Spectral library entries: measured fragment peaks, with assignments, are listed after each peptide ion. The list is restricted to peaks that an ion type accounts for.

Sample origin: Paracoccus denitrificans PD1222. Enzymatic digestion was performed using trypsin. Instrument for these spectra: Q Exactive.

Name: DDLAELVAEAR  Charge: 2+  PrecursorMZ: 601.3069
84.045 3% "imm. E-H2O"
86.097 100% "imm. L/I"
88.040 3% "a1"
102.056 3% "imm. E"
112.087 2% "imm. R-NH3"
157.134 5% "internal-LA-CO"
158.093 3% "y1-NH3"
171.113 2% "internal-VA"
173.092 2% "internal-AE-CO"
175.119 24% "y1"
185.129 7% "internal-LA"
201.087 10% "internal-AE"
203.066 7% "a2"
229.130 3% "y2-NH3"
231.062 22% "b2"
246.156 26% "y2"
300.156 4% "internal-DLA"
314.172 11% "internal-LAE"
316.150 9% "a3"
326.135 3% "b3-H2O"
344.145 35% "b3"
375.199 8% "y3"
413.241 2% "internal-AELV"
415.183 9% "b4"
446.236 25% "y4"
526.216 2% "b5-H2O"
528.276 2% "y5-NH3"
544.223 7% "b5"
545.305 31% "y5"
658.389 34% "y6"
769.420 3% "y7-H2O"
787.431 40% "y7"
858.469 40% "y8"
971.552 3% "y9"
Confidence: 99%